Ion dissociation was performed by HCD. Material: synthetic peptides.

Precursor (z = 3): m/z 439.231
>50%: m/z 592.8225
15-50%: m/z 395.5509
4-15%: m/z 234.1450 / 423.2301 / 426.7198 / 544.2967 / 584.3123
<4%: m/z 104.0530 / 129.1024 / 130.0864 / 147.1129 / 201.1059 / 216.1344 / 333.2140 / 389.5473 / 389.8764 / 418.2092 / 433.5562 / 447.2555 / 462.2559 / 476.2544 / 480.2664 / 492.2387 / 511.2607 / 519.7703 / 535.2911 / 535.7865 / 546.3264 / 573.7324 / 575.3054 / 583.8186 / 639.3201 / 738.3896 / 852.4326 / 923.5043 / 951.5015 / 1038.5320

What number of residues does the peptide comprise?
Residue count: 11.

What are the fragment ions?
147.1129: y1 +K; 234.1450: y2 +S; 333.2140: y3 +V; 447.2555: y4 +N; 546.3264: y5 +V; 480.2664: y8++ +REQ; 544.2967: y9++ +Q; 592.8225: y10++ +P; 395.5509: y10+++; 492.2387: b8++; 129.1024: y1-H2O; 130.0864: y1-NH3; 216.1344: y2-H2O; 535.2911: y9-H2O++; 535.7865: y9-NH3++; 583.8186: y10-H2O++; 584.3123: y10-NH3++; 201.1059: a2; 433.5562: precursor-NH3+++; 511.2607: int. PQRE; 639.3201: int. PQREQ; 738.3896: int. PQREQV; 104.0530: imm. M

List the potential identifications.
{"MPQREQVNVSK": "firm"}